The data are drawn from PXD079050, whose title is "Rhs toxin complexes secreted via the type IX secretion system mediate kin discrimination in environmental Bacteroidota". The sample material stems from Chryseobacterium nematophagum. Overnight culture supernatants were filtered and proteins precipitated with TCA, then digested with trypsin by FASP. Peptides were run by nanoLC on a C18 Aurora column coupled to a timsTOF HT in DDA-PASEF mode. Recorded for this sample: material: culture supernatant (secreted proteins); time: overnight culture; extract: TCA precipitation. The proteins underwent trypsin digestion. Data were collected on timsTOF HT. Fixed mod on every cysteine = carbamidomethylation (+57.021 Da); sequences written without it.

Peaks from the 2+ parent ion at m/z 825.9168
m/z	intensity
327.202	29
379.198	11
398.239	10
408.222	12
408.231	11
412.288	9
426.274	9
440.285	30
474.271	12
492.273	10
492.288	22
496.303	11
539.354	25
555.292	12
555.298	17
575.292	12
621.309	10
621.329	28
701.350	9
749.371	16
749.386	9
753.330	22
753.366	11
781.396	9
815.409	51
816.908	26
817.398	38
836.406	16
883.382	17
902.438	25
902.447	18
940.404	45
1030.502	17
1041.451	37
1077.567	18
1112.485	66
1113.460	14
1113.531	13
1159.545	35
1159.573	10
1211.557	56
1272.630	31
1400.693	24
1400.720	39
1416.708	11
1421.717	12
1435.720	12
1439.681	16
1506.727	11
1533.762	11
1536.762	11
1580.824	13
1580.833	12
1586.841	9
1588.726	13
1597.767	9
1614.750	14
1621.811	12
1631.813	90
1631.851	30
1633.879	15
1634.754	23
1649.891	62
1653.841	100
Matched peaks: 379.198 b3, 408.222 y4, 474.271 b4-18, 492.288 b4, 555.292 y5, 621.329 b5, 749.386 b6, 815.409 y7, 816.908 parent-18^2, 817.398 parent-17^2, 836.406 b7, 902.438 y8, 1030.502 y9, 1159.545 y10, 1272.630 y11, 1400.720 y12
Ranking:
* SYKLEQSPYFGFGK (high, 99%)
Modifications: none
Error: +6.1 ppm
Order taken from the database: S1-Y2, P8-Y9, G11-K14
Probable second peptide in the scan: VLNIVATGETYEDAR (2+), giving 327.202 b3, 440.285 b4, 539.354 b5, 883.382 y7, 940.404 y8, 1041.451 y9, 1112.485 y10, 1211.557 y11